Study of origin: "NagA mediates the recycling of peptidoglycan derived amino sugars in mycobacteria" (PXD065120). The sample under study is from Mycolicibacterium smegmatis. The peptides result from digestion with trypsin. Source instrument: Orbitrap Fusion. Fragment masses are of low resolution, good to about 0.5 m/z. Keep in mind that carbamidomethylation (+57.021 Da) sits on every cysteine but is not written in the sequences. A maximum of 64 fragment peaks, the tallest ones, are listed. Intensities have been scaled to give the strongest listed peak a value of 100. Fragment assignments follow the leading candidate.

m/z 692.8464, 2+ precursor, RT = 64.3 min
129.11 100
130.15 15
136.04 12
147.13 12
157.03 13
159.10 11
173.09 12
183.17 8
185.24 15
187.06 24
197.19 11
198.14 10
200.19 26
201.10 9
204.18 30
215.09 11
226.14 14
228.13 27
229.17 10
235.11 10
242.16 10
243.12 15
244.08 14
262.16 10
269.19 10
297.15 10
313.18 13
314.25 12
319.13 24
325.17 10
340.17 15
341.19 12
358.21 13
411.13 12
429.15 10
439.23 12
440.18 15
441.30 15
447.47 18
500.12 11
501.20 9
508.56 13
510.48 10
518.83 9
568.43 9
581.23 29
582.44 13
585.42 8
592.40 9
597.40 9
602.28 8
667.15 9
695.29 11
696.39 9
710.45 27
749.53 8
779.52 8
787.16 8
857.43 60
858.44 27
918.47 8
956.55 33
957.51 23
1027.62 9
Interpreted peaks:
136.04	imm Y
159.10	a2
187.06	b2
226.14	b3-H2O
244.08	b3
262.16	y2
340.17	b5-H2O
358.21	b5
411.13	b6-H2O
429.15	b6
710.45	y6
857.43	y7
858.44	y7 isotope
956.55	y8
957.51	y8 isotope
1027.62	y9
Top hit: ADGGGAVFYSVVSR
Estimated probability: 0.99
Chemical formula: C61H93N17O20 | Calculated mass: 1383.6783 Da | Error: -0.0 ppm | Explained intensity: 31% | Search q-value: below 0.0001 | Neutral mass: 1383.678 Da | Order taken from the database: A1-D2, Y9-V12, S13-R14